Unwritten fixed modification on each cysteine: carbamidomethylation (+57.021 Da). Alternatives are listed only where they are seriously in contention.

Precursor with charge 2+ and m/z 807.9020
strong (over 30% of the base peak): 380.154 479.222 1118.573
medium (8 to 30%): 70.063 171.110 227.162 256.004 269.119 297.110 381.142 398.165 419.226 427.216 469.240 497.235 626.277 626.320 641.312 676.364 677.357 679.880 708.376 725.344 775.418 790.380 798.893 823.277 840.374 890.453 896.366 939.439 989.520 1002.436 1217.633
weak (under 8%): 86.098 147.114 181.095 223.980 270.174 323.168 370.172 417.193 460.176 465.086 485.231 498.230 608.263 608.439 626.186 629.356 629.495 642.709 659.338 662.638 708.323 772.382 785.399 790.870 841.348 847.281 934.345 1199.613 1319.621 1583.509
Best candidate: [Formyl]-GNPTVEVDVGLSNGTK
Chance of being right: 85%
Runners-up: anything else - 15%
PTMs: formylation on the N-terminus | Molecular formula: C67H111N19O27 | Calculated mass: 1613.7897 Da | Precursor mass error: -0.1 ppm | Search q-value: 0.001 | Stretches of unproven order: G1-N2, P3-T4, G10-S12, N13-T15
Fragment assignments:
- 479.222: b5-H2O
- 380.154: b4-H2O
- 1118.573: y11
- 497.235: b5
- 70.063: Imm-P
- 676.364: y7
- 708.376: y14^2+
- 725.344: b7
- 626.277: b6
- 398.165: b4
- 381.142: b4-NH3
- 890.453: y9
- 775.418: y8
- 989.520: y10
- 798.893: parent-H2O^2+
- 419.226: y4
- 469.240: a5
- 840.374: b8
- 939.439: b9
- 1217.633: y12
- 641.312: PTVEVD internal
- 427.216: PTVE internal
- 1199.613: y12-H2O
- 659.338: y7-NH3
- 708.323: b7-NH3
- 608.263: b6-H2O
- 370.172: a4
- 147.114: y1
- 86.098: Imm-L/I

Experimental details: Material from Morus alba was analysed. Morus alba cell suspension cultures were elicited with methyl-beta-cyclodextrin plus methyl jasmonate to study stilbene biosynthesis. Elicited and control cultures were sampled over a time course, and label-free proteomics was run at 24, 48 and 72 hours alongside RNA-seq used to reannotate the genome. Conditions of this sample: material: suspension culture cells; extract: total protein, phenol extraction, tryptic digest; time: 72 h. The protease here was trypsin. Instrument and fragmentation method: 6550 iFunnel Q-TOF LC/MS, CID.